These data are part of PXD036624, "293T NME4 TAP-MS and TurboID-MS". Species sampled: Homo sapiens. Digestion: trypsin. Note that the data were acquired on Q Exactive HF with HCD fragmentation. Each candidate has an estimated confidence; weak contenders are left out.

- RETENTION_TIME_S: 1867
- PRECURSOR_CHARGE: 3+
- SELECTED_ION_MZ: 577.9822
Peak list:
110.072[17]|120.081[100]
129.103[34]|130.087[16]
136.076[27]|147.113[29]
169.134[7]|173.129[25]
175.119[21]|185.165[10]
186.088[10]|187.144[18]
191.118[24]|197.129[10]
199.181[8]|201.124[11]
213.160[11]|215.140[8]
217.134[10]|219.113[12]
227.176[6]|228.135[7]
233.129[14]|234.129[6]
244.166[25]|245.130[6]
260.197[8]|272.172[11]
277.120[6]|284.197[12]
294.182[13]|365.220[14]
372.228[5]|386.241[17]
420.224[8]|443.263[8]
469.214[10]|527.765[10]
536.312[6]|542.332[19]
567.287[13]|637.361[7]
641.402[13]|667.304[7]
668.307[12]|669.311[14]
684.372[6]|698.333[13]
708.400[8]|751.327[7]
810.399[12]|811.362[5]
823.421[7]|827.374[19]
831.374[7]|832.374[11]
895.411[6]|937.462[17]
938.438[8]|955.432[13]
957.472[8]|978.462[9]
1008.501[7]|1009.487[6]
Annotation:
- y1-18, 129.103
- y1-17, 130.087
- y1, 147.113
- y2, 244.166
- y4, 372.228
- y5, 443.263
- y6, 542.332
- y7, 641.402
- b7, 751.327
- b9, 978.462
Proposed sequence: KEMSSSTLNLVVAGAPK
Conf.: 99%
Competing matches: none in contention
Modified residues: none | Formula: C74H130N20O25S | Precursor error: +0.6 ppm | Bond coverage: 8 of 16 | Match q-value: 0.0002 | Protein match: Polyribonucleotide nucleotidyltransferase 1, mitochondrial (PNPT1, Q8TCS8) | Protein's organism: Homo sapiens | Precursor neutral mass: 1730.925 Da
Apparently also in the isolation window: SLQEMFSGTR (2+, m/z 578.28): y1 175.119, b2 201.124, y4 420.224, y5 567.287, y6 698.333, y7 827.374, y8 955.432